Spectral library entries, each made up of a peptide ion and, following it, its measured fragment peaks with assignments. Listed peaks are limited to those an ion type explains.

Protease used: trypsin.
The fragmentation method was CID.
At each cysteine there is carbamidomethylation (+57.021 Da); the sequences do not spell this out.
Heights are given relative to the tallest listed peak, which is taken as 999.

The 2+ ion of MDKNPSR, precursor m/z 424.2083
104.051	629	imm M
112.087	597	imm R-NH3
244.130	112	int DK
301.174	136	y5++
337.146	79	b6++
359.201	999	y3
375.171	711	b3
415.203	429	precursor-H2O++
473.247	677	y4
601.350	644	y5
716.367	199	y6
ID confidence: 98%